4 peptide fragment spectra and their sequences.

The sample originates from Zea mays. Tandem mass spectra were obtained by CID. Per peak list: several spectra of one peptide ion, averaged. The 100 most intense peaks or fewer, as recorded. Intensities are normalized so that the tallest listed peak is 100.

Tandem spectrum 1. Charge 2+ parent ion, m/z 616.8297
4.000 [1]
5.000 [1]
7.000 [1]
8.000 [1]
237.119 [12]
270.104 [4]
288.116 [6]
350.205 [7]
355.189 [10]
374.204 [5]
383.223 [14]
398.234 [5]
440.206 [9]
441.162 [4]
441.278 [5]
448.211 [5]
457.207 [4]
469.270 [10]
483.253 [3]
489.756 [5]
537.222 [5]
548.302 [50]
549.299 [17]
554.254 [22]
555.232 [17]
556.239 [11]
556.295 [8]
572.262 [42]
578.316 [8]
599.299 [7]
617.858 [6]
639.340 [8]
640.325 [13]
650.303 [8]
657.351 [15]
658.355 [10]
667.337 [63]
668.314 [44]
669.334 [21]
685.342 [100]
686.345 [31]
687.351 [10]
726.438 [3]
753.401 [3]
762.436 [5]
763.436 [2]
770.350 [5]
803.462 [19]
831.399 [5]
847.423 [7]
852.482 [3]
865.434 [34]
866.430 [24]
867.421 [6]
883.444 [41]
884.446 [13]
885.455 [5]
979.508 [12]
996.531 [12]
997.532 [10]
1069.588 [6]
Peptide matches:
  ESALGNIPTIAF 90%
What each peak is: y2 at 237.119; b3-H2O at 270.104; b3 at 288.116; y3 at 350.205; int. PTIA at 383.223; int. LGNI at 398.234; b5-H2O at 440.206; y5 at 548.302; y5 M+1 at 549.299; b6-H2O at 554.254; b6-NH3 at 555.232; b6-NH3 M+1 at 556.239; b6 at 572.262; a7 at 657.351; a7 M+1 at 658.355; b7-H2O at 667.337; b7-NH3 at 668.314; b7 at 685.342; b7 M+1 at 686.345; b7 M+2 at 687.351; b9-H2O at 865.434; b9-H2O M+1 at 866.430; b9-H2O M+2 at 867.421; b9 at 883.444; b9 M+1 at 884.446; b9 M+2 at 885.455; b10-NH3 at 979.508; b10 at 996.531; b10 M+1 at 997.532

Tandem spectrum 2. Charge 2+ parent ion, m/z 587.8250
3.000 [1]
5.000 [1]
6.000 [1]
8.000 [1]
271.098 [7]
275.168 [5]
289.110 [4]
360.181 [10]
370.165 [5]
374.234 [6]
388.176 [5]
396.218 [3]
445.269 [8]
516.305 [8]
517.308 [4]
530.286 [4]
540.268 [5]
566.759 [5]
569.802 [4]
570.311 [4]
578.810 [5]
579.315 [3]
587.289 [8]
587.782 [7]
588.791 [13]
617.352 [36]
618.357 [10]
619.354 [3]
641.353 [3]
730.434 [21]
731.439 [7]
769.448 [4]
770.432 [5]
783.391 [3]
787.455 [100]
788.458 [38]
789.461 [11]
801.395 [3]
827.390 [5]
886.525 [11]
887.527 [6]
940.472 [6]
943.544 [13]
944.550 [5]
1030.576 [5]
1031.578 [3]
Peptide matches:
  GSSGVGLTAAVQK 99%
What each peak is: b4-H2O at 271.098; y2 at 275.168; b4 at 289.110; a5 at 360.181; b5-H2O at 370.165; y3 at 374.234; b5 at 388.176; y4 at 445.269; y5 at 516.305; y5 M+1 at 517.308; b7-H2O at 540.268; precursor-H2O++ at 578.810; precursor-H2O++ M+1 at 579.315; y6 at 617.352; y6 M+1 at 618.357; y6 M+2 at 619.354; y7 at 730.434; y7 M+1 at 731.439; y8-H2O at 769.448; y8-NH3 at 770.432; b10-H2O at 783.391; y8 at 787.455; y8 M+1 at 788.458; y8 M+2 at 789.461; b10 at 801.395; y9 at 886.525; y9 M+1 at 887.527; y10 at 943.544; y10 M+1 at 944.550; y11 at 1030.576; y11 M+1 at 1031.578

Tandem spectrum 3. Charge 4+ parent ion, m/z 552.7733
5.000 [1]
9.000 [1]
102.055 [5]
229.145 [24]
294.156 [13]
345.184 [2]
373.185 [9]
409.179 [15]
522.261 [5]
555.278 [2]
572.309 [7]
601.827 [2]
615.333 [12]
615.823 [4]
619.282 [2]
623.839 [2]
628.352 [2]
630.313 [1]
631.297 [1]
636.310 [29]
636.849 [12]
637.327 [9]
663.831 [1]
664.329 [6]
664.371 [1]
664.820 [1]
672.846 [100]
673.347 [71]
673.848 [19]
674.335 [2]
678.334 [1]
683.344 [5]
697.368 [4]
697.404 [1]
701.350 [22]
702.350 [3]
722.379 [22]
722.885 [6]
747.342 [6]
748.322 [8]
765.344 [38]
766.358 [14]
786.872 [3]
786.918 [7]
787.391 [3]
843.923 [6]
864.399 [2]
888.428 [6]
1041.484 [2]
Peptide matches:
  FRDQTTRPINDVENLDM(+15.99)K 90%
What each peak is: imm E at 102.055; y2 at 294.156; y3-CH4SO at 345.184; y3 at 409.179; y4 at 522.261; y5-CH4SO at 572.309; b10++ at 615.333; y5-NH3 at 619.282; b5-H2O at 630.313; b5-NH3 at 631.297; y5 at 636.310; b11-H2O++ at 663.831; b11-NH3++ at 664.329; b11-NH3++ M+1 at 664.820; b11++ at 672.846; b11++ M+1 at 673.347; b11++ M+2 at 673.848; y6-CH4SO at 701.350; y6-CH4SO M+1 at 702.350; b12++ at 722.379; b12++ M+1 at 722.885; y6-H2O at 747.342; y6-NH3 at 748.322; y6 at 765.344; y6 M+1 at 766.358; b13++ at 786.918; b14++ at 843.923; y7 at 864.399; b7-NH3 at 888.428

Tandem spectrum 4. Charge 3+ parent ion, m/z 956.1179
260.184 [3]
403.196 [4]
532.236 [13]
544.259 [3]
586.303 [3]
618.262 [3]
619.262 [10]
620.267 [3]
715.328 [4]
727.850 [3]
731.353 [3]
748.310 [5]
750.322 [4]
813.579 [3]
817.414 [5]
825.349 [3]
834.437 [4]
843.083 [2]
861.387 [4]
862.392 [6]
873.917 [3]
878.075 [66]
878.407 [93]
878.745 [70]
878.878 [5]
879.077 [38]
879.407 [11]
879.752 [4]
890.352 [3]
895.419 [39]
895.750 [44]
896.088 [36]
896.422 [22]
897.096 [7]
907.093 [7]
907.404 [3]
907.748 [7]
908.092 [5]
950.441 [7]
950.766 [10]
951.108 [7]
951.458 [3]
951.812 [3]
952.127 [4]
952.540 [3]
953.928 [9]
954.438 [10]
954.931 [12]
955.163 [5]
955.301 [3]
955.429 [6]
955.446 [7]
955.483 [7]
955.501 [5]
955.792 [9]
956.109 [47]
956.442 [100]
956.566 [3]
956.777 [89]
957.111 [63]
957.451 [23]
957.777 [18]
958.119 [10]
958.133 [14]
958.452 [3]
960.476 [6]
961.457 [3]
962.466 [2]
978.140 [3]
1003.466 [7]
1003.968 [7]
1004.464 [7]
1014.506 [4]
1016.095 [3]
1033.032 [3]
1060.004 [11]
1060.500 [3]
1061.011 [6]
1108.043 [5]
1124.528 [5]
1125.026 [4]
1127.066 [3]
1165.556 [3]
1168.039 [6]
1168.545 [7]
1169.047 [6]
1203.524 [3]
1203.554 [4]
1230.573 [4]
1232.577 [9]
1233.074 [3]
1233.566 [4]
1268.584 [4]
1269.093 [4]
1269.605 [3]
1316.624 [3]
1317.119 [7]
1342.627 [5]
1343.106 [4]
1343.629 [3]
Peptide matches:
  FSPAESELVC(+57.02)DGLFYHPNEIWDLK 99%
What each peak is: b4 at 403.196; b5 at 532.236; y4-NH3 at 544.259; b6 at 619.262; b6 M+1 at 620.267; y11++ at 731.353; b7 at 748.310; b8 at 861.387; y14++ at 873.917; y22+++ at 878.075; y22+++ M+1 at 878.407; y22+++ M+2 at 878.745; y22+++ M+3 at 879.077; y23+++ at 907.093; precursor-NH3+++ at 950.441; precursor-NH3+++ M+1 at 950.766; precursor-NH3+++ M+2 at 951.108; precursor-NH3+++ M+3 at 951.458; y15++ at 953.928; y15++ M+1 at 954.438; y15++ M+2 at 954.931; y15++ M+3 at 955.429; precursor+++ at 956.109; precursor+++ M+1 at 956.442; precursor+++ M+2 at 956.777; precursor+++ M+3 at 957.111; b9 at 960.476; y16++ at 1003.466; y16++ M+1 at 1003.968; y16++ M+2 at 1004.464; y8 at 1014.506; y17++ at 1060.004; y17++ M+1 at 1060.500; y17++ M+2 at 1061.011; y18++ at 1124.528; y18++ M+1 at 1125.026; y19++ at 1168.039; y19++ M+1 at 1168.545; y19++ M+2 at 1169.047; y20++ at 1232.577; y20++ M+1 at 1233.074; y20++ M+2 at 1233.566; y22++ at 1316.624; y22++ M+1 at 1317.119